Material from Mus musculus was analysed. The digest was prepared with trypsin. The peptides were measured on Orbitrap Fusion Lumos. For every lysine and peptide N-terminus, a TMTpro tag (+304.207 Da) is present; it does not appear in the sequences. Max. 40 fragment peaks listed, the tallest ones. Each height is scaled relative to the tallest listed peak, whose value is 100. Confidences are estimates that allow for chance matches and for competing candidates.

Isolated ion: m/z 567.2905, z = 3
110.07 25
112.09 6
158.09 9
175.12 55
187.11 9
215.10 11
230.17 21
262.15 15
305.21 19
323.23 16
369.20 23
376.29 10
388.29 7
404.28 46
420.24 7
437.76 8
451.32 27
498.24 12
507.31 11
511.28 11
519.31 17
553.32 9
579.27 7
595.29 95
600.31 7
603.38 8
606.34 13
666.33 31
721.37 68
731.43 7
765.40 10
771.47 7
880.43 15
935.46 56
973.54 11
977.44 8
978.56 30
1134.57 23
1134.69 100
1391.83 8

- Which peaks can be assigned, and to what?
  175.12 -> y1; 369.20 -> y3; 498.24 -> y4; 595.29 -> y5; 666.33 -> y6; 765.40 -> y7; 880.43 -> y8; 404.28 -> b1; 519.31 -> b2; 606.34 -> b3; 721.37 -> b4; 935.46 -> b6; 158.09 -> y1-NH3; 376.29 -> a1; 187.11 -> internal DV-CO; 215.10 -> internal DV; 110.07 -> H immonium; 112.09 -> R-NH3 immonium; 305.21 -> cleaved tag

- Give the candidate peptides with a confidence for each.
  VN[+0.9840]SDVDVAPEGHR
Estimated probability: 0.99